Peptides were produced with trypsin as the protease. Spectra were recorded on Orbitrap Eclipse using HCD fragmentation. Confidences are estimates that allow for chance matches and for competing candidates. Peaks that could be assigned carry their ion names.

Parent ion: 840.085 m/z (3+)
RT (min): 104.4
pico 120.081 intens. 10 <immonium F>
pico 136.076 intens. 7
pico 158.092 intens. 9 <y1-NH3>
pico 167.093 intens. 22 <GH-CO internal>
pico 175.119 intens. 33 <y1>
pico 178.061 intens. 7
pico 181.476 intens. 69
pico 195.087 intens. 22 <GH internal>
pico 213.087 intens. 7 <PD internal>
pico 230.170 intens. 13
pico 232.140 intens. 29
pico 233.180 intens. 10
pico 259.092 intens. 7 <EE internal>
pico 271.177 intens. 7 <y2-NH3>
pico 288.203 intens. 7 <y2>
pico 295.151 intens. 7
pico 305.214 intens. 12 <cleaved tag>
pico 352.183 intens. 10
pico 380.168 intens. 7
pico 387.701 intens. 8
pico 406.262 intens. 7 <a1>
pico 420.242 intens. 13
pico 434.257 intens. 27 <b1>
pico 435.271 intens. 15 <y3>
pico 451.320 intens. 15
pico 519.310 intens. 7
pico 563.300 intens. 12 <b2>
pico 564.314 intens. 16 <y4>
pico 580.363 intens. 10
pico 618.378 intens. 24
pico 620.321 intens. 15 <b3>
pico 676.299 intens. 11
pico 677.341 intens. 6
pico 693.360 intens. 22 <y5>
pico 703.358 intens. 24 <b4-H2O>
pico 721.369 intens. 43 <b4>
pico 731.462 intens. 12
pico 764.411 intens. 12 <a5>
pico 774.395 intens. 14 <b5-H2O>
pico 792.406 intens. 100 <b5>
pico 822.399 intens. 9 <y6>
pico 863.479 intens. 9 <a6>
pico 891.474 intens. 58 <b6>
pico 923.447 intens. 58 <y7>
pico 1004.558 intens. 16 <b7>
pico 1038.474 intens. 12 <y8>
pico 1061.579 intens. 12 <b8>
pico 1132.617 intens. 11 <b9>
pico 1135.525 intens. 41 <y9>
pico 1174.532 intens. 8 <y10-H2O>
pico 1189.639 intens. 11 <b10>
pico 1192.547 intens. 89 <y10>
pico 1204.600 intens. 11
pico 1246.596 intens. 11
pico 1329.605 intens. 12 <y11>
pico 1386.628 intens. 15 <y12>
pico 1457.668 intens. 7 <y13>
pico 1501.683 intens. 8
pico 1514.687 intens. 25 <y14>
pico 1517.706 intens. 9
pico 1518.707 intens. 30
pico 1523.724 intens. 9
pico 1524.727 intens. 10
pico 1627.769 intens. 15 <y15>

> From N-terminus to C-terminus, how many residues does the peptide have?
21 residues.

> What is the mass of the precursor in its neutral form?
By the relation M = (m/z − 1.00728) × 3, M is 2517.233 Da.

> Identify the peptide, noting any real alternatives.
(+304.21)-EEGTAVLGAGHGPDTEEEFLR, 0.99

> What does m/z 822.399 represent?
The ion at m/z 822.399 is y6, corresponding to the last 6 residues (EEEFLR), charge 1+.

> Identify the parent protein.
Family with sequence similarity 98, member C (Fam98c, E9PYD1, Mus musculus), residues 52 to 72.

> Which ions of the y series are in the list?
y1, y2, y3, y4, y5, y6, y7, y8, y9, y10, y11, y12, y13, y14 and y15.

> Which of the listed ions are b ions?
b1, b2, b3, b4, b5, b6, b7, b8, b9 and b10.